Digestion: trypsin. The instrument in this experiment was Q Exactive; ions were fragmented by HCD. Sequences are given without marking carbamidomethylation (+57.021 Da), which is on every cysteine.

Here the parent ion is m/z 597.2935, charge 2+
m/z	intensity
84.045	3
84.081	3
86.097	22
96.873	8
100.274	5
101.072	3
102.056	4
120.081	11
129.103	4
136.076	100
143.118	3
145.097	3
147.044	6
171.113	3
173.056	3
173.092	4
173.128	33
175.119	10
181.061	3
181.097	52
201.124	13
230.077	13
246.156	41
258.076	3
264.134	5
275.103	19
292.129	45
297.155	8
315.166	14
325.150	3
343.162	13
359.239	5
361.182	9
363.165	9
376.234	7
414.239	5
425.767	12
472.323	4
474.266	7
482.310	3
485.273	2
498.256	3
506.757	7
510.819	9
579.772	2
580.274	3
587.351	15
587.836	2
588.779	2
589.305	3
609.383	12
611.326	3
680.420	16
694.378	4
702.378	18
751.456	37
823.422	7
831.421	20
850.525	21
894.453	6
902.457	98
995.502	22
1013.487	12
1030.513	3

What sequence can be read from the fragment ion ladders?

Precursor m/z 597.2935, charge 2+, neutral mass 1192.572 Da.

Take water plus a proton (19.018) as the start and read the y series from the C-terminus:
y1 175.119: +156.101 = R
y2 246.156: +71.037 = A
y3 361.182: +115.026 = D
y4 474.266: +113.084 = L/I
y5 587.351: +113.085 = L/I
y6 702.378: +115.027 = D
y7 831.421: +129.043 = E
y8 902.457: +71.036 = A
y9 1030.513: +128.056 = Q
Spacing between the final y ion and MH+: 163.07 = Y

b ladder (N-terminus first), start = proton (1.007):
b2 292.129: +291.122 = a gap, perhaps Q + Y
b3 363.165: +71.036 = A

YQAEDLIDAR, calculated mass 1192.572 Da, is the peptide that was matched. The ladders do not distinguish L from I.

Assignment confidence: confident
Peaks accounted for: 175.119 y1+, 246.156 y2+, 361.182 y3+, 474.266 y4+, 587.351 y5+, 702.378 y6+, 831.421 y7+, 902.457 y8+, 1030.513 y9+, 292.129 b2+, 363.165 b3+, 1013.487 y9-NH3+, 506.757 y9-H2O++, 275.103 b2-NH3+, 264.134 a2+, 588.779 parent-NH3++, 84.045 Imm-E-H2O, 86.097 Imm-L/I, 101.072 Imm-Q, 102.056 Imm-E, 136.076 Imm-Y